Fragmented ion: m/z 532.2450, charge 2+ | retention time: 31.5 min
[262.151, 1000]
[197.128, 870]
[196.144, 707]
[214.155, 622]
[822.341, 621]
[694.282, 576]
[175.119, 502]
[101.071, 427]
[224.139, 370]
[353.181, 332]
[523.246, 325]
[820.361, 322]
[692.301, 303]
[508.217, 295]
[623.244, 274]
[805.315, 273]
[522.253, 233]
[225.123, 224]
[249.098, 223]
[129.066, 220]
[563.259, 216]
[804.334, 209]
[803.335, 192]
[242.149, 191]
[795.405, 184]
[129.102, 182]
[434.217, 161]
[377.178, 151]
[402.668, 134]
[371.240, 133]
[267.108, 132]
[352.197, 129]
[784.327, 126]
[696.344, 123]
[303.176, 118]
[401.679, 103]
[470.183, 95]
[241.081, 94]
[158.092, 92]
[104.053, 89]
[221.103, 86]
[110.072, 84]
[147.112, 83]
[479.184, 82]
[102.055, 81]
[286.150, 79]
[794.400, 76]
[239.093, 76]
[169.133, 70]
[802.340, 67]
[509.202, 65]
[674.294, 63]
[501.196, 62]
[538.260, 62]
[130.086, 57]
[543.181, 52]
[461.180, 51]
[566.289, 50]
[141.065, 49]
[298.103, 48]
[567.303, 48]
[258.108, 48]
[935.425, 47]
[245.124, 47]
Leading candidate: QIQADMDSR (secure, 99%)
Modifications: none
Theoretical neutral mass: 1062.4764 Da
Mass error: -0.9 ppm
Intensity explained: 52%
Bonds covered: 8 of 8
From protein: Cilia- and flagella-associated protein 58 (CFAP58, Q5T655)
Matched peaks: 175.119 y1; 262.151 y2; 377.178 y3; 508.217 y4; 623.244 y5; 694.282 y6; 822.341 y7; 935.425 y8; 242.149 b2; 802.340 b7; 158.092 y1-NH3; 245.124 y2-NH3; 804.334 y7-H2O; 805.315 y7-NH3; 402.668 y7-H2O²⁺; 224.139 b2-H2O; 225.123 b2-NH3; 352.197 b3-H2O; 353.181 b3-NH3; 538.260 b5-H2O; 784.327 b7-H2O; 101.071 a1; 214.155 a2; 104.053 imm M

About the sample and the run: The sample was taken from Homo sapiens. Conditions of this sample: material: ejaculated spermatozoa. Digested with trypsin. Tandem mass spectra were obtained by HCD.